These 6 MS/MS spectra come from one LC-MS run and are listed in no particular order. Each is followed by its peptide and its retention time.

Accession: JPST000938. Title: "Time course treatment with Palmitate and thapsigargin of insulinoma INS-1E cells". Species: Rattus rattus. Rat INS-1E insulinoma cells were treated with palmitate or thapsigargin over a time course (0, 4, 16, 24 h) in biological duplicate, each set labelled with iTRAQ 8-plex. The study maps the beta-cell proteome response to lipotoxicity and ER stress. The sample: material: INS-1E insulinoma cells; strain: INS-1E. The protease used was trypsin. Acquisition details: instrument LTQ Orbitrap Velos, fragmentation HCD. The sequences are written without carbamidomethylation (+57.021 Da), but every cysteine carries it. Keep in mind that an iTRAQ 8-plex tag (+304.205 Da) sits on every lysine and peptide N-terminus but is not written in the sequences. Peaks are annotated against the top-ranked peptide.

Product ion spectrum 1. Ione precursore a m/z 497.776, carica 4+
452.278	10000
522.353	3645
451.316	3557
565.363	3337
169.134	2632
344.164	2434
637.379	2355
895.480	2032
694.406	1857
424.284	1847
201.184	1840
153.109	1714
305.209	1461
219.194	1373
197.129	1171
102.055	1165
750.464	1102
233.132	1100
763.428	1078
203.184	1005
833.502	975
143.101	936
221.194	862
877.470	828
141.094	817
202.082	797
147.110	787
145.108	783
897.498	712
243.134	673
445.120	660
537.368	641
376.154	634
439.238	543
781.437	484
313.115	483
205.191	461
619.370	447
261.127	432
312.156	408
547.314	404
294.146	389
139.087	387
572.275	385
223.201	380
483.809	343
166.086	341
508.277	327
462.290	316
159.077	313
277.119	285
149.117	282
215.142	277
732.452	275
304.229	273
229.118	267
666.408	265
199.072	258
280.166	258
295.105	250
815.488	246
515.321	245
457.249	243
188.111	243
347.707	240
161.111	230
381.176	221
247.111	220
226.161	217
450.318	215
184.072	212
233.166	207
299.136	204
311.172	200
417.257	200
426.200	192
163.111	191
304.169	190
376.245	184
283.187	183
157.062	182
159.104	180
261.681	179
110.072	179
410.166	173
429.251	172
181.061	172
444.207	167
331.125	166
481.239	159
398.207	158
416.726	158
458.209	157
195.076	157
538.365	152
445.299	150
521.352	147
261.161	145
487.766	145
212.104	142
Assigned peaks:
* 451.316 = y1
* 226.161 = y1^2
* 522.353 = y2
* 261.681 = y2^2
* 637.379 = y3
* 750.464 = y4
* 897.498 = y5
* 547.314 = y7^2
* 452.278 = b1
* 565.363 = b2
* 694.406 = b3
* 781.437 = b4
* 895.480 = b5
* 619.370 = y3-H2O
* 732.452 = y4-H2O
* 833.502 = y5-CH4SO
* 515.321 = y7-CH4SO^2
* 763.428 = b4-H2O
* 877.470 = b5-H2O
* 424.284 = a1
* 537.368 = a2
* 666.408 = a3
* 169.134 = int. PV-CO
* 184.072 = int. SN-H2O
* 197.129 = int. PV
* 202.082 = int. SN
* 212.104 = int. NP
* 215.142 = int. LE-CO
* 229.118 = int. ID
* 233.132 = int. M[Oxidation]I-CO
* 243.134 = int. LE
* 247.111 = int. VM[Oxidation]
* 261.127 = int. M[Oxidation]I
* 299.136 = int. SNP
* 311.172 = int. NPV
* 313.115 = int. ESN-H2O
* 331.125 = int. ESN
* 344.164 = int. PVM[Oxidation]
* 376.154 = int. M[Oxidation]ID
* 398.207 = int. SNPV
* 444.207 = int. LESN
* 457.249 = int. PVM[Oxidation]I
* 458.209 = int. NPVM[Oxidation]
* 572.275 = int. PVM[Oxidation]ID
* 102.055 = immonium E
* 305.209 = whole tag
* 538.365 = a2 M+1
Proposed peptides:
1. FLESNPVM[Oxidation]IDAK	0.99
Eluted at 66.2 min

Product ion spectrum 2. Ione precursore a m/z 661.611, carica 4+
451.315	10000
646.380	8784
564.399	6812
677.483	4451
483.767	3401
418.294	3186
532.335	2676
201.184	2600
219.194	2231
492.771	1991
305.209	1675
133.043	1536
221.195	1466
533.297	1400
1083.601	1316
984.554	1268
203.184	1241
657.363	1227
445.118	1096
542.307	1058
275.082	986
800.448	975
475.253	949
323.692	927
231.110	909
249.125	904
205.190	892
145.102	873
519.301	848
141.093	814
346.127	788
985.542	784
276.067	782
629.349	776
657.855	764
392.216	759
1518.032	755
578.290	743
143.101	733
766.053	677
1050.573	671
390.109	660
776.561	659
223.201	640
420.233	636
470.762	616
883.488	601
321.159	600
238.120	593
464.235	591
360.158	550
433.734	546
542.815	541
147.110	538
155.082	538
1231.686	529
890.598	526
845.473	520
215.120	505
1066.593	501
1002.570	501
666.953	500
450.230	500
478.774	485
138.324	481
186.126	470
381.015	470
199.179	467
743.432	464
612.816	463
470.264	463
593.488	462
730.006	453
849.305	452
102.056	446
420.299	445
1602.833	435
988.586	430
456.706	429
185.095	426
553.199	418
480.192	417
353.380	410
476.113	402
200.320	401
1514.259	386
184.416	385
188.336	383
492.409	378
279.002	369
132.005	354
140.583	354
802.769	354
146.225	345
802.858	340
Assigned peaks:
* 451.315 = y1
* 564.399 = y2
* 677.483 = y3
* 776.561 = y4
* 890.598 = y5
* 418.294 = b1
* 532.335 = b2
* 646.380 = b3
* 743.432 = b4
* 800.448 = b5
* 629.349 = b3-NH3
* 883.488 = b6-H2O
* 1083.601 = b8-H2O
* 155.082 = int. PG
* 231.110 = int. FT-H2O
* 249.125 = int. FT
* 275.082 = int. CN
* 276.067 = int. DC
* 346.127 = int. TED
* 390.109 = int. DCN
* 102.056 = immonium E
* 133.043 = immonium C(cam)
* 305.209 = whole tag
Proposed peptides:
1. LNNPGTTVFTEDCNVLLK	0.99
Eluted at 71.6 min

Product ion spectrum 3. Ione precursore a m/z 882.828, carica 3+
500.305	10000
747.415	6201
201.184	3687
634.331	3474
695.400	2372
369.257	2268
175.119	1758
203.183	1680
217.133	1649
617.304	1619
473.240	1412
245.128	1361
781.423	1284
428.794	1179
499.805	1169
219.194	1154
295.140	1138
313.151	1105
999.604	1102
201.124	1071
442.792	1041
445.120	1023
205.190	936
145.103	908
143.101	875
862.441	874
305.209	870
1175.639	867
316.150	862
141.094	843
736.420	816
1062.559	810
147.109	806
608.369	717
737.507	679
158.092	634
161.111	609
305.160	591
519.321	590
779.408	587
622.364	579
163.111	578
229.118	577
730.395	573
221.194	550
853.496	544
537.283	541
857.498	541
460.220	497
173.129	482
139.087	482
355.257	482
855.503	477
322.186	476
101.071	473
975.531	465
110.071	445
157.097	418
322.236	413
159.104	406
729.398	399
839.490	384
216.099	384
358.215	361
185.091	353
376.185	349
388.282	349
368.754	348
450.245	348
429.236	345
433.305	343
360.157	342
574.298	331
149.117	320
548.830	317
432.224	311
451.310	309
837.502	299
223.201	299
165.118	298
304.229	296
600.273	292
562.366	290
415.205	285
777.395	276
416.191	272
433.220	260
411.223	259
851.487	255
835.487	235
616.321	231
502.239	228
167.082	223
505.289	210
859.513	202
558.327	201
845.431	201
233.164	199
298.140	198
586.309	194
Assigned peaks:
* 175.119 = y1
* 322.186 = y2
* 450.245 = y3
* 537.283 = y4
* 634.331 = y5
* 747.415 = y6
* 862.441 = y7
* 975.531 = y8
* 1062.559 = y9
* 1175.639 = y10
* 737.507 = b1
* 369.257 = b1^2
* 442.792 = b2^2
* 999.604 = b3
* 500.305 = b3^2
* 548.830 = b4^2
* 622.364 = b5^2
* 736.420 = b7^2
* 158.092 = y1-NH3
* 305.160 = y2-NH3
* 433.220 = y3-NH3
* 616.321 = y5-H2O
* 617.304 = y5-NH3
* 729.398 = y6-H2O
* 730.395 = y6-NH3
* 157.097 = int. PS-CO
* 167.082 = int. PS-H2O
* 173.129 = int. LS-CO
* 185.091 = int. PS
* 201.124 = int. LS
* 216.099 = int. SQ
* 217.133 = int. PF-CO
* 229.118 = int. LD
* 245.128 = int. PF
* 295.140 = int. PSQ-H2O
* 298.140 = int. DLS-H2O
* 313.151 = int. PSQ
* 316.150 = int. DLS
* 358.215 = int. PFL
* 360.157 = int. FDP
* 376.185 = int. FLD
* 429.236 = int. LDLS
* 460.220 = int. PSQF
* 473.240 = int. DPFL
* 101.071 = immonium Q
* 305.209 = whole tag
Proposed peptides:
1. KFDPFLDLSLDIPSQFR	0.99
Eluted at 85.3 min

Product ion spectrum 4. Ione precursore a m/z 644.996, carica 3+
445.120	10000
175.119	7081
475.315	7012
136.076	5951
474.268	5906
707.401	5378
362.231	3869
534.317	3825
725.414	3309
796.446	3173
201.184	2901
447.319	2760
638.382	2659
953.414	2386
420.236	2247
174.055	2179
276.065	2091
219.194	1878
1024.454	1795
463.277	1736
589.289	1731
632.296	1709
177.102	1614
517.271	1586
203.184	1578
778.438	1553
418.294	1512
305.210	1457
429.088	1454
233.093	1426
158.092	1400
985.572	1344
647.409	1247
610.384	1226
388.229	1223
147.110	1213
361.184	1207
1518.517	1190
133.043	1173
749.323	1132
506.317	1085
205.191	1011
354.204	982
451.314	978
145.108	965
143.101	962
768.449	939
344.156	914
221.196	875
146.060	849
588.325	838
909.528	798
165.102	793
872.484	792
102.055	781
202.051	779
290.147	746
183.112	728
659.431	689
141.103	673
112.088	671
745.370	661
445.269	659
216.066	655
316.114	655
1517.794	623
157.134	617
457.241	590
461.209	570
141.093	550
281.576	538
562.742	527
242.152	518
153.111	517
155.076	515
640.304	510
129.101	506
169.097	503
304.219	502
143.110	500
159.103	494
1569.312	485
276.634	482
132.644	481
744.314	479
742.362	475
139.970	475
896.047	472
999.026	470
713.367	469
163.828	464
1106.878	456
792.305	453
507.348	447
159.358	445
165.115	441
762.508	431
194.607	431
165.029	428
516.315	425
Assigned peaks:
* 175.119 = y1
* 361.184 = y3
* 474.268 = y4
* 589.289 = y5
* 749.323 = y6
* 953.414 = y8
* 1024.454 = y9
* 362.231 = b1
* 475.315 = b2
* 638.382 = b3
* 725.414 = b4
* 796.446 = b5
* 909.528 = b6
* 158.092 = y1-NH3
* 344.156 = y3-NH3
* 457.241 = y4-NH3
* 707.401 = b4-H2O
* 778.438 = b5-H2O
* 447.319 = a2
* 610.384 = a3
* 768.449 = a5
* 242.152 = int. LAG
* 276.065 = int. CD
* 102.055 = immonium E
* 112.088 = immonium R-NH3
* 133.043 = immonium C(cam)
* 136.076 = immonium Y
* 305.210 = whole tag
Proposed peptides:
1. GLYSALAGFCDIGER	0.99
Eluted at 79.0 min

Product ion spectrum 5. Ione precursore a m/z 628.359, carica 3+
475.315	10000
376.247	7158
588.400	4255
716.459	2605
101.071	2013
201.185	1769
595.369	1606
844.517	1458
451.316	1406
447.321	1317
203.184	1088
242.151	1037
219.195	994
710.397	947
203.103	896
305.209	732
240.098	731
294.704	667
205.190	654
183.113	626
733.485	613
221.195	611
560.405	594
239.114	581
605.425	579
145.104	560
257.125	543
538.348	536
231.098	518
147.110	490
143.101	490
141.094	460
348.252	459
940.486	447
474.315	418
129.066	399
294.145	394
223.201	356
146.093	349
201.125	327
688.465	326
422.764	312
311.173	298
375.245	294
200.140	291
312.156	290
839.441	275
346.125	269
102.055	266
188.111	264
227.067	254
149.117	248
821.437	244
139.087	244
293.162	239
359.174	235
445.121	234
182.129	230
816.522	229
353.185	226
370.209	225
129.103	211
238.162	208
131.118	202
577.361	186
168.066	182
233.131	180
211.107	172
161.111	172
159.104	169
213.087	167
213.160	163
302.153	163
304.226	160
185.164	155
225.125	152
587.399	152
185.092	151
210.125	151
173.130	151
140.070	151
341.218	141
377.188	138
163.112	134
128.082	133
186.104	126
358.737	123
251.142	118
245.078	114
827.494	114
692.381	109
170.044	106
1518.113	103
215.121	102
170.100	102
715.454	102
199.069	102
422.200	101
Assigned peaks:
* 451.316 = y1
* 538.348 = y2
* 595.369 = y3
* 710.397 = y4
* 839.441 = y5
* 940.486 = y6
* 376.247 = b1
* 475.315 = b2
* 588.400 = b3
* 716.459 = b4
* 844.517 = b5
* 577.361 = y3-H2O
* 692.381 = y4-H2O
* 827.494 = b5-NH3
* 348.252 = a1
* 447.321 = a2
* 560.405 = a3
* 688.465 = a4
* 816.522 = a5
* 173.130 = int. VT-CO
* 183.113 = int. VT-H2O
* 185.164 = int. VL-CO
* 201.125 = int. VT
* 203.103 = int. TE-CO
* 213.087 = int. TE-H2O
* 213.160 = int. VL
* 227.067 = int. ED-H2O
* 231.098 = int. TE
* 242.151 = int. LQ
* 245.078 = int. ED
* 257.125 = int. QQ
* 341.218 = int. VLQ
* 346.125 = int. TED
* 370.209 = int. LQQ
* 101.071 = immonium Q
* 102.055 = immonium E
* 305.209 = whole tag
Proposed peptides:
1. AVLQQVTEDGSK	0.99
Eluted at 54.1 min

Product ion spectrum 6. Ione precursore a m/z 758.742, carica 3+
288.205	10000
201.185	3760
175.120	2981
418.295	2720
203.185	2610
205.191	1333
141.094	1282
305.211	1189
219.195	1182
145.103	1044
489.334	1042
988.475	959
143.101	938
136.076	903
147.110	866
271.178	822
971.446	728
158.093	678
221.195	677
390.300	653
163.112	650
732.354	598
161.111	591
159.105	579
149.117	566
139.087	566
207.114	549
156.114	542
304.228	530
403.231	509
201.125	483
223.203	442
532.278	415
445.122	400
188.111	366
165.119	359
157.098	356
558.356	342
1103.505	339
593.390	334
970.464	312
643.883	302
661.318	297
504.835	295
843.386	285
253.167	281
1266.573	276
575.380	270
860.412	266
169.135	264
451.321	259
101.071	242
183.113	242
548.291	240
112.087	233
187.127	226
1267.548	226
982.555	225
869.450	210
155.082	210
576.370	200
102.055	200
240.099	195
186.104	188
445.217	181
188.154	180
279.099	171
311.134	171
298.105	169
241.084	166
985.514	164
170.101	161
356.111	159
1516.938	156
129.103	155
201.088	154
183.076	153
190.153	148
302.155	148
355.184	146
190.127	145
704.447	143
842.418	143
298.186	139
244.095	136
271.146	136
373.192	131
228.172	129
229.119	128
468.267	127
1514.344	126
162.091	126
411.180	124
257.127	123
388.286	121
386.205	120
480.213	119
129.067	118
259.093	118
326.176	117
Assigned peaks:
* 175.120 = y1
* 288.205 = y2
* 403.231 = y3
* 532.278 = y4
* 661.318 = y5
* 732.354 = y6
* 860.412 = y7
* 988.475 = y8
* 1103.505 = y9
* 1266.573 = y10
* 418.295 = b1
* 489.334 = b2
* 576.370 = b3
* 504.835 = b4^2
* 643.883 = b6^2
* 158.093 = y1-NH3
* 271.178 = y2-NH3
* 386.205 = y3-NH3
* 842.418 = y7-H2O
* 843.386 = y7-NH3
* 970.464 = y8-H2O
* 971.446 = y8-NH3
* 558.356 = b3-H2O
* 985.514 = b12-NH3^2
* 390.300 = a1
* 183.076 = int. AE-H2O
* 201.088 = int. AE
* 201.125 = int. DL-CO
* 229.119 = int. DL
* 241.084 = int. EE-H2O
* 244.095 = int. DQ
* 257.127 = int. QQ
* 259.093 = int. EE
* 279.099 = int. YD
* 101.071 = immonium Q
* 102.055 = immonium E
* 112.087 = immonium R-NH3
* 136.076 = immonium Y
* 305.211 = whole tag
Proposed peptides:
1. IASKYDQQAEEDLR	0.99
Eluted at 52.8 min